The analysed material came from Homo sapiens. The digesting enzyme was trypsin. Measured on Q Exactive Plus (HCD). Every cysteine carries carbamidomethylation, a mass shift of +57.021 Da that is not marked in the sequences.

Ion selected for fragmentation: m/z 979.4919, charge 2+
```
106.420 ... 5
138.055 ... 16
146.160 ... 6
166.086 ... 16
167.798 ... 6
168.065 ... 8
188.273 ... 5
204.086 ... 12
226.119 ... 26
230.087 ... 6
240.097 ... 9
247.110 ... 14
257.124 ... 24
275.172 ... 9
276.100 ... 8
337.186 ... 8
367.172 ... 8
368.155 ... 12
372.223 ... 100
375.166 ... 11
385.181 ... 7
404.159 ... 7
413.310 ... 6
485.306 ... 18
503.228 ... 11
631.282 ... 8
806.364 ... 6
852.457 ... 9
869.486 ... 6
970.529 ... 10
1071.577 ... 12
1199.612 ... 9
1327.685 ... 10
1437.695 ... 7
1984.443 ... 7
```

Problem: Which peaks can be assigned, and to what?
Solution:
- internal PQ, 226.119
- b2, 247.110
- internal QQ, 257.124
- y2, 275.172
- internal M(+15.99)Q, 276.100
- y3, 372.223
- b3, 375.166
- internal QQQ, 385.181
- internal M(+15.99)QQ, 404.159
- y4, 485.306
- b4, 503.228
- b5, 631.282
- y7-NH3, 852.457
- y7, 869.486
- y8, 970.529
- y9, 1071.577
- y11, 1327.685

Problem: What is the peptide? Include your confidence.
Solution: VM(+15.99)QQQQQTTQQQLPQK (confidence 0.99)